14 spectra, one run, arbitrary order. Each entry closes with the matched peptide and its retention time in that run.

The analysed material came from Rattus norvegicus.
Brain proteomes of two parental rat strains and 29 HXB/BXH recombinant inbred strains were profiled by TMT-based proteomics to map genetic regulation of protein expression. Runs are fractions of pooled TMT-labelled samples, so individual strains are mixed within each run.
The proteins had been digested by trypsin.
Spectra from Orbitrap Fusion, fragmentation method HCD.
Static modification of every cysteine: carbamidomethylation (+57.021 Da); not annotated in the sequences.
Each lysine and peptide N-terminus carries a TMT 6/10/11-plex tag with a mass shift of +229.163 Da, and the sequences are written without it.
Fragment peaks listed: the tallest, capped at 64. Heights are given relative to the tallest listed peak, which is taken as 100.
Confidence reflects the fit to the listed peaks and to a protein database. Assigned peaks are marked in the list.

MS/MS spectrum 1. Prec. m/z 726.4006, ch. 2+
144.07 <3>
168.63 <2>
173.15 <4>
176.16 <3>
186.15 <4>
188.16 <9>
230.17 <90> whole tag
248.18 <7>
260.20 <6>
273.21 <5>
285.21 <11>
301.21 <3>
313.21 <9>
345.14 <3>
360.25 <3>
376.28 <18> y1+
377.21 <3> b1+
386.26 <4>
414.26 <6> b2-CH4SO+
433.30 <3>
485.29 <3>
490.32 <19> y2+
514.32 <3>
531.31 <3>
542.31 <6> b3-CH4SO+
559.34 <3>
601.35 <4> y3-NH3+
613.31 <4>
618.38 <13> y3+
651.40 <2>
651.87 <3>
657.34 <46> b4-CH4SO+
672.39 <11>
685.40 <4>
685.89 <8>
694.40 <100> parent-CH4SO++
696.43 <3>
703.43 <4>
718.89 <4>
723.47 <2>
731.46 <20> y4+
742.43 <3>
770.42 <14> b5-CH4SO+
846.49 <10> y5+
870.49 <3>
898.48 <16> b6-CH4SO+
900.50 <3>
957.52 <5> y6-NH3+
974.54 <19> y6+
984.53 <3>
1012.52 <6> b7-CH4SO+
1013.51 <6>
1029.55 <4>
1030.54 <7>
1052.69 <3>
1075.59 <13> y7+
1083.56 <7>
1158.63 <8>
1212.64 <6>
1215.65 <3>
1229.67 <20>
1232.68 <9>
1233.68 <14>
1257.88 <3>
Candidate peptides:
1. M[+15.9949]TQDLQNK (99%)
Eluted at 15.8 min

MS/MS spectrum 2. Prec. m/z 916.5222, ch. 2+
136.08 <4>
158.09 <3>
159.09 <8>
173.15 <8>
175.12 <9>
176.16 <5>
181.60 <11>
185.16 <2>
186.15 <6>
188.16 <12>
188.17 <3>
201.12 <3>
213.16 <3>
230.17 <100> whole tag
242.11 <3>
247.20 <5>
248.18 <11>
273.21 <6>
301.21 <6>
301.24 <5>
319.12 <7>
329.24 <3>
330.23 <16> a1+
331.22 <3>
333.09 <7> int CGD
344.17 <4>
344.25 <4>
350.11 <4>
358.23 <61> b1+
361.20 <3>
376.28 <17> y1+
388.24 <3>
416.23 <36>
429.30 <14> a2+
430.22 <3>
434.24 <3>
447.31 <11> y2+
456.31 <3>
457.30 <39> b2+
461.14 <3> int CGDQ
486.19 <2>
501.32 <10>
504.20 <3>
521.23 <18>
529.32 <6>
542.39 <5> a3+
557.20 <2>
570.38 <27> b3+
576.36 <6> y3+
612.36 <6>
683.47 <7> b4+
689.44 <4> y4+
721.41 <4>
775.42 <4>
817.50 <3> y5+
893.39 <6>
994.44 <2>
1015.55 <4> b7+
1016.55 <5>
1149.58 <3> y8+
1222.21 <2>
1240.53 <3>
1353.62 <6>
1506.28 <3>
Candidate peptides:
1. QVLICGDQLEAK (99%)
Eluted at 36.6 min

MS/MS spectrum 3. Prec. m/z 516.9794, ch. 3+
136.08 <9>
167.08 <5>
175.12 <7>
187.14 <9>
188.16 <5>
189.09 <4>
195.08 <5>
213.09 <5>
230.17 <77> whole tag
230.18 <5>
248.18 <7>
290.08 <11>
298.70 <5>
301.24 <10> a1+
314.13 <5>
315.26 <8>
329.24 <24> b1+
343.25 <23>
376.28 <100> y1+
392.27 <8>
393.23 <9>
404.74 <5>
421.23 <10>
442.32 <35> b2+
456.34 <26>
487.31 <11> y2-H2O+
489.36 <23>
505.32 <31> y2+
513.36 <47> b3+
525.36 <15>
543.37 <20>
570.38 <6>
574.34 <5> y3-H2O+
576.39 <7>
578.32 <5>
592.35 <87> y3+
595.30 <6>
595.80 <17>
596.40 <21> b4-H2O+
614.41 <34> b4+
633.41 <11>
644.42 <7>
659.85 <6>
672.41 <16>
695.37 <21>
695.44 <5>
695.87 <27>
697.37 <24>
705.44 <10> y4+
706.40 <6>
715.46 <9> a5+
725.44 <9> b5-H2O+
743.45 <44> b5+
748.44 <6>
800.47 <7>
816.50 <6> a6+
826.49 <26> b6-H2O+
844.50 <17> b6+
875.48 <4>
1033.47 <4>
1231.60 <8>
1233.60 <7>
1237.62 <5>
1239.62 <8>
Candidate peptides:
1. VLATETLSEK (99%)
Eluted at 33.8 min

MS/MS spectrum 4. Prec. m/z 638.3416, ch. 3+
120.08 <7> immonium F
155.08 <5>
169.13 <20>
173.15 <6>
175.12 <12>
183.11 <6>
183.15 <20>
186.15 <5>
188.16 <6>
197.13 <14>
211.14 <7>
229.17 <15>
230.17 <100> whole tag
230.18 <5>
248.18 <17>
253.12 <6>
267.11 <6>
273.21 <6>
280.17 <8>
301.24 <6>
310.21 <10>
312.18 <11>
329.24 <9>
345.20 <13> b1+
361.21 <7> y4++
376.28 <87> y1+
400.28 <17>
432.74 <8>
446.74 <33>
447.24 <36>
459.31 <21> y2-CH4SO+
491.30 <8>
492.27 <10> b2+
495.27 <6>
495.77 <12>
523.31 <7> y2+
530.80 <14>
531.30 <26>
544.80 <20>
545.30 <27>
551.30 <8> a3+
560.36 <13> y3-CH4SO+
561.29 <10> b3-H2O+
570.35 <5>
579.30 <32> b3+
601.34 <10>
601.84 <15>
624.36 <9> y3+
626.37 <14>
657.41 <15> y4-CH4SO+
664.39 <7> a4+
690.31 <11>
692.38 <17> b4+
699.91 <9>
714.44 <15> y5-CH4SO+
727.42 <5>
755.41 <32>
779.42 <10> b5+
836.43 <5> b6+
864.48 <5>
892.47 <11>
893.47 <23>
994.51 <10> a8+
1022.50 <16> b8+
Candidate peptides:
1. DFSISGGELGPTM[+15.9949]K (99%)
Eluted at 37.9 min

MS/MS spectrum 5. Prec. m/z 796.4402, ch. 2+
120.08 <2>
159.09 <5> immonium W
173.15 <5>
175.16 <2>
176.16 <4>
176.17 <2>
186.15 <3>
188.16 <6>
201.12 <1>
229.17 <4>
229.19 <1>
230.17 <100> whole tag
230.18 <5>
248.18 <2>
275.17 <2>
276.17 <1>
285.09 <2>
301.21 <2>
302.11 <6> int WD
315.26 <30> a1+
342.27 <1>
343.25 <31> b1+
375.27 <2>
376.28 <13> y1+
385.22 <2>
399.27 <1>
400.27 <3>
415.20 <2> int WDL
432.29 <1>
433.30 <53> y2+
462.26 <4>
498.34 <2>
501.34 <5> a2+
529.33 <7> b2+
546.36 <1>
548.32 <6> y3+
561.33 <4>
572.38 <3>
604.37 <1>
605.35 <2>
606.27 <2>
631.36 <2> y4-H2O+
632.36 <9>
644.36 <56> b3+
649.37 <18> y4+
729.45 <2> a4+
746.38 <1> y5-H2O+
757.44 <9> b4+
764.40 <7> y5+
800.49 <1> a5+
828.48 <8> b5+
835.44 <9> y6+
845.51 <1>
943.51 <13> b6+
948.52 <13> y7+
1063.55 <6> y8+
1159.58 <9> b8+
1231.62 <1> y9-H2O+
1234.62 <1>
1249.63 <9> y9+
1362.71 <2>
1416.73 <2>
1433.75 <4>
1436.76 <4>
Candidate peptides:
1. IWDLADTDGK (99%)
Eluted at 46.0 min

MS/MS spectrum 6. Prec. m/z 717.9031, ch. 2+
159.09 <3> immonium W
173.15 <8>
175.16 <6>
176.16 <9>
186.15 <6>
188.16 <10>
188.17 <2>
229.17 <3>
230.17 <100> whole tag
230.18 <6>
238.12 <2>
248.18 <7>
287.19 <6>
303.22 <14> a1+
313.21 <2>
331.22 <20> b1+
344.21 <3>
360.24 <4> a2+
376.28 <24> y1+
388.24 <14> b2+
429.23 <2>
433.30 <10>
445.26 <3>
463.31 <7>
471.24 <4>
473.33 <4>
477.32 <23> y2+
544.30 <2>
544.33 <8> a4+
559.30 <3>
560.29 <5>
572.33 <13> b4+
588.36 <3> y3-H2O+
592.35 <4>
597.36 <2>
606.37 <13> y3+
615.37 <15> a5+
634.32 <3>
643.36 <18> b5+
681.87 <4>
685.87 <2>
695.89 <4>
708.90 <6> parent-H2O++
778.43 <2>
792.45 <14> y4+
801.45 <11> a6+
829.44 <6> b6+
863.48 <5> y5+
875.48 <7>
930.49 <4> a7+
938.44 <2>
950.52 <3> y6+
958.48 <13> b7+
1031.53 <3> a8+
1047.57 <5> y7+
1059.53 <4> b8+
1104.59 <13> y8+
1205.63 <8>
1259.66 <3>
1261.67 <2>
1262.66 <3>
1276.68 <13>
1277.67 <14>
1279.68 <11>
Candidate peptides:
1. TGPSAWETK (99%)
Eluted at 26.1 min

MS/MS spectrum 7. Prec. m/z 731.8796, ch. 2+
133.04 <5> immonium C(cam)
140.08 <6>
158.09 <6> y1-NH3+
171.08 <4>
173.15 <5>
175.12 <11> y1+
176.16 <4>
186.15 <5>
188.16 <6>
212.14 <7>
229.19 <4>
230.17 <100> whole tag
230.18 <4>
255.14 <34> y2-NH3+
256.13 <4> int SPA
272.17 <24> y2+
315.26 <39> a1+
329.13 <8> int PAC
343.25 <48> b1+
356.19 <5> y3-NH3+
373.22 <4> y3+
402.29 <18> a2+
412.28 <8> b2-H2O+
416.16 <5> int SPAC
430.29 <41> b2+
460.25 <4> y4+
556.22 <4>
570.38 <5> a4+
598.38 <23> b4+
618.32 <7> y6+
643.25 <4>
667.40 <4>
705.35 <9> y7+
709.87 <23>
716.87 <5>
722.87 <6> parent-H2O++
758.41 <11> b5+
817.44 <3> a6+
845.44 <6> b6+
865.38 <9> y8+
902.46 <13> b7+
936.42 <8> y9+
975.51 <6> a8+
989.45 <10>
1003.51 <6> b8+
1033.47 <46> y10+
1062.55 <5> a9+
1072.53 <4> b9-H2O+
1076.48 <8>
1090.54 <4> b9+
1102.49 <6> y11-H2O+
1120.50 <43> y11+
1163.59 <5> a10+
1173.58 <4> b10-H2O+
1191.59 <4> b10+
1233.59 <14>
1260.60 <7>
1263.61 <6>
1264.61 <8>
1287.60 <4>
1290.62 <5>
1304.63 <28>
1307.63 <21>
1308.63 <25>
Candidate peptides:
1. LSPACSGTSTPR (99%)
Eluted at 16.2 min

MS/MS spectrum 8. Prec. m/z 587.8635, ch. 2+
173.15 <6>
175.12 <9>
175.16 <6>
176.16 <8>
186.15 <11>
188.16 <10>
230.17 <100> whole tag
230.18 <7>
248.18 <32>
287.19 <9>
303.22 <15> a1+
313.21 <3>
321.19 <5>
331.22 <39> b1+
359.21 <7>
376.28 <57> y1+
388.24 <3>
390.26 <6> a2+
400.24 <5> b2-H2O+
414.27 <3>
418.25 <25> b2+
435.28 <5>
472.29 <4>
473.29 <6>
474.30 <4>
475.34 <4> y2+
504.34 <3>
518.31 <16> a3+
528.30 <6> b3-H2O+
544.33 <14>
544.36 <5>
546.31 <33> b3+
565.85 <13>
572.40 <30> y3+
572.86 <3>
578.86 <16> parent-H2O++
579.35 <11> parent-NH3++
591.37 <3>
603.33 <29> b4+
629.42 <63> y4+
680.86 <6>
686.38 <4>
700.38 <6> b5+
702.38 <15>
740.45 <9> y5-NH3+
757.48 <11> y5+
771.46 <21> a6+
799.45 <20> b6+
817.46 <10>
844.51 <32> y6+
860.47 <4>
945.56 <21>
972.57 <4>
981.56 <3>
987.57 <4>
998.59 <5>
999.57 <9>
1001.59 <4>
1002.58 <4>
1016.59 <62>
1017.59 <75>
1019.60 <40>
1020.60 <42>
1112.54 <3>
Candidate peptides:
1. TSQGPVK (99%)
Probable co-eluting peptide: GVSAPPPHQASGAK (3+, m/z 588.01): 473.29: b3+, 504.34: y3+, 544.33: b4+, 591.37: y4+
Eluted at 13.1 min

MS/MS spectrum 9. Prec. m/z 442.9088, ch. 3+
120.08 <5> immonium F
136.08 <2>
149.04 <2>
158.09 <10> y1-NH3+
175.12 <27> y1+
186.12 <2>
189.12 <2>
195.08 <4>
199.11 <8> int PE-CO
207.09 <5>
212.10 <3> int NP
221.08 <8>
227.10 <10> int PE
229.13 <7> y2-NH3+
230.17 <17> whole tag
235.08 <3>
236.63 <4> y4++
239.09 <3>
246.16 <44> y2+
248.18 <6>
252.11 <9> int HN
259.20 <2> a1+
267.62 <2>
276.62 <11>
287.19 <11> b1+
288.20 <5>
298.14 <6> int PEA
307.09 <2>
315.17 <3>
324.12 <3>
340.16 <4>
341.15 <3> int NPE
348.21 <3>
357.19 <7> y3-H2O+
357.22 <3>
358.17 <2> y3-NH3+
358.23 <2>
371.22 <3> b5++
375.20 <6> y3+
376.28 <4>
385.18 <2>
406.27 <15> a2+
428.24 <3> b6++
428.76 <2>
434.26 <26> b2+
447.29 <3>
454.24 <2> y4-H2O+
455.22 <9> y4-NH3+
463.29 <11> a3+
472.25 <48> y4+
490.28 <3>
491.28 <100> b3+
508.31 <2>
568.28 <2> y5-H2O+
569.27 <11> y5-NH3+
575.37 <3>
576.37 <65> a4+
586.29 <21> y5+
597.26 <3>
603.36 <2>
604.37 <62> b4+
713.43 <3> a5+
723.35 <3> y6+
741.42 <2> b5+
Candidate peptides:
1. GFGLHNPEAR (99%)
Eluted at 19.0 min

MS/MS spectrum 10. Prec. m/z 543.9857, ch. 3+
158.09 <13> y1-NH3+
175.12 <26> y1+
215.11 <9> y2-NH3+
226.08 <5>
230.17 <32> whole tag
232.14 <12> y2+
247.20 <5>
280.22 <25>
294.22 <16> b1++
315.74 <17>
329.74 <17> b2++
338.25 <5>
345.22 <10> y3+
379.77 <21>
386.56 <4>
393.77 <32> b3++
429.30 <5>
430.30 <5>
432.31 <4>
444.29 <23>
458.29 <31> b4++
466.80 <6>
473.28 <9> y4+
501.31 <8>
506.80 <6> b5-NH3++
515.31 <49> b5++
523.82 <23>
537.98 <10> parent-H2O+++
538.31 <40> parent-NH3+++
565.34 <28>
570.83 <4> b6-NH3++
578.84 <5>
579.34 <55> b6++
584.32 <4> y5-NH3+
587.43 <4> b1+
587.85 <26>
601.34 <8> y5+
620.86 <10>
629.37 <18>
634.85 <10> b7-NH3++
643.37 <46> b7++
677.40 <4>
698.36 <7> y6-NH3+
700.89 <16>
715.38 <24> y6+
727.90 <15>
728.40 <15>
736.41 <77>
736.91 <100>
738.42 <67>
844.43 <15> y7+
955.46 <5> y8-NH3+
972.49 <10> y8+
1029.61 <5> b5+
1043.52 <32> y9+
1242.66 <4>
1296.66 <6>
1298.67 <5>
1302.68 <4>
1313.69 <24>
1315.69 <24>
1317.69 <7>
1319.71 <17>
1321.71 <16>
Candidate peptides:
1. KAQENQQIGR (99%)
Eluted at 11.0 min

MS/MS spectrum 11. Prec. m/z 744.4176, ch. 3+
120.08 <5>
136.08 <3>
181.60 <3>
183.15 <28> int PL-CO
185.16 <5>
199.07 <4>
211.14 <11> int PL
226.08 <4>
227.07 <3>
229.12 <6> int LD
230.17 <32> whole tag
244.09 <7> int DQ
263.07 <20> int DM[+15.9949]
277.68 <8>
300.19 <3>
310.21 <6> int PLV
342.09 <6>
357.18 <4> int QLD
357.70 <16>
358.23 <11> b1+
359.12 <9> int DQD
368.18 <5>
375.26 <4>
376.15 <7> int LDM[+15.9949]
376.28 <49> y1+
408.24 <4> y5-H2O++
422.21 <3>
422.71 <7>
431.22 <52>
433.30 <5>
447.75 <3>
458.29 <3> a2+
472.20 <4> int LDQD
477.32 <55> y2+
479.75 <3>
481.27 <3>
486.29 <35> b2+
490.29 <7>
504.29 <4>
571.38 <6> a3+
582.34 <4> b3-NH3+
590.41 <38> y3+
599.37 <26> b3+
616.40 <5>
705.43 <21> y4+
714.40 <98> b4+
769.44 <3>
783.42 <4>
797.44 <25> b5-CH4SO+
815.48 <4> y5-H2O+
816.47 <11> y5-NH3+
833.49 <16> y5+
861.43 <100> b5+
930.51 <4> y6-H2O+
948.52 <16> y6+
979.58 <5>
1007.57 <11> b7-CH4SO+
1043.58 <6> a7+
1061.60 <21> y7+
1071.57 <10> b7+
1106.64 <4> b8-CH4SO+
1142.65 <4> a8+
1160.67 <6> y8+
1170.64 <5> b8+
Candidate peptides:
1. QQLDM[+15.9949]PLVLDQDLTK (99%)
Eluted at 67.0 min

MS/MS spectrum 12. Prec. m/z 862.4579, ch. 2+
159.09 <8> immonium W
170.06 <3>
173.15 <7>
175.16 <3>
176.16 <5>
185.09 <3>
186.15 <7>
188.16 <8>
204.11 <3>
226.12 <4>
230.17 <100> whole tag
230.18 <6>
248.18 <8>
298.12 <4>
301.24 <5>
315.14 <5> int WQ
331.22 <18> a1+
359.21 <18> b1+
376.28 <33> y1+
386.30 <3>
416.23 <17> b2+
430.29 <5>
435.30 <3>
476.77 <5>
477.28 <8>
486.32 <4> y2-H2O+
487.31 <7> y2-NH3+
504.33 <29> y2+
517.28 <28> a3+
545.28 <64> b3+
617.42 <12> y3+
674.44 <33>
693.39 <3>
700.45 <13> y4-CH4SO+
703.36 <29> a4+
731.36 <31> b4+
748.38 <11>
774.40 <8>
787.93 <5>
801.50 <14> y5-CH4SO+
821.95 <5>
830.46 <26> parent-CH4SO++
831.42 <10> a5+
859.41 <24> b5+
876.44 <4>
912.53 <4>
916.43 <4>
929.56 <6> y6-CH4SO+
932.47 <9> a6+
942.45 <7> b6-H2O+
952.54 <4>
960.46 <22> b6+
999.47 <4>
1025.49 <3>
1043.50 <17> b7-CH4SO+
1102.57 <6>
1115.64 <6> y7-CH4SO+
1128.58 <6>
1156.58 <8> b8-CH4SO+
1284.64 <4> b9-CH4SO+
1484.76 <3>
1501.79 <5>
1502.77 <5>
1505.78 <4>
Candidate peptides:
1. EGEWQTM[+15.9949]IQK (99%)
Eluted at 30.3 min

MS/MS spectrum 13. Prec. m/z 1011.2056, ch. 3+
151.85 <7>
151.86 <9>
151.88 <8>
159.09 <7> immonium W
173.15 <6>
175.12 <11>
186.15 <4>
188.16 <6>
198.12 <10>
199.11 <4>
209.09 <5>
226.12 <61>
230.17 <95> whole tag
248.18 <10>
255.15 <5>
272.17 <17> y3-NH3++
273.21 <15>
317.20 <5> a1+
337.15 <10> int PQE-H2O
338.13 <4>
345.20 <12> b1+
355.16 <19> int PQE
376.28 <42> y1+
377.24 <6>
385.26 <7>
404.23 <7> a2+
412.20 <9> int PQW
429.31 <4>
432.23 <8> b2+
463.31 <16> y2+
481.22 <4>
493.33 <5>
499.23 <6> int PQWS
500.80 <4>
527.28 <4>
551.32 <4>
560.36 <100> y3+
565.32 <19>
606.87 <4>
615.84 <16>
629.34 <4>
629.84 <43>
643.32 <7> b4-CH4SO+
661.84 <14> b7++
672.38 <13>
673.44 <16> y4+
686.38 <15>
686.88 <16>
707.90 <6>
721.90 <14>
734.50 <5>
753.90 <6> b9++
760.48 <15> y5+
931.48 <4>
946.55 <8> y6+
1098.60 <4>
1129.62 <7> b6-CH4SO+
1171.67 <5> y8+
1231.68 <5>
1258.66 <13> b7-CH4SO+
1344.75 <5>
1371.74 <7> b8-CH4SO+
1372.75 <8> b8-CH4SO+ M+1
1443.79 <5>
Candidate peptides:
1. DSM[+15.9949]QKEELAPQEPQWSLPSK (99%)
Eluted at 39.0 min

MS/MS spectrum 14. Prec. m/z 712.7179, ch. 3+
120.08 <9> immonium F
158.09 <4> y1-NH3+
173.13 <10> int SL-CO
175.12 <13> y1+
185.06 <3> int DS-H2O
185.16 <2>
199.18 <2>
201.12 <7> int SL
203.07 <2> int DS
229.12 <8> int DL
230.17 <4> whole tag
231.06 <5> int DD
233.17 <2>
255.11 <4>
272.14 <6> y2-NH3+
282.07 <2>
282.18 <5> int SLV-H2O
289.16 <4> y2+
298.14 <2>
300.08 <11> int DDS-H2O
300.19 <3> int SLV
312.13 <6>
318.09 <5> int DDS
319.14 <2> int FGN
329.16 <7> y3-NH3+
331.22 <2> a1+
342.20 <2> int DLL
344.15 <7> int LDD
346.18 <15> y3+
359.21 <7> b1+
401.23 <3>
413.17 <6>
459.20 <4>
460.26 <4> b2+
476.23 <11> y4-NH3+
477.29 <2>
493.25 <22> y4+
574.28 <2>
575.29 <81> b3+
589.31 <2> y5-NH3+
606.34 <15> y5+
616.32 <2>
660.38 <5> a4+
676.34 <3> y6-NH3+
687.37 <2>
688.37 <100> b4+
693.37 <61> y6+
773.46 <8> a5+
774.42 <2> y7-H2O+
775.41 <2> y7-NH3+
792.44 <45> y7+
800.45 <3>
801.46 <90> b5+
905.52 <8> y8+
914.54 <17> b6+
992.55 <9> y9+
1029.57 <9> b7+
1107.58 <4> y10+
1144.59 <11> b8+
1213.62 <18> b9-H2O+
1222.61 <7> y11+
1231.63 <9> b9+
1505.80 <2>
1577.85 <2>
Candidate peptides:
1. ETDLLLDDSLVSLFGNR (99%)
Eluted at 64.2 min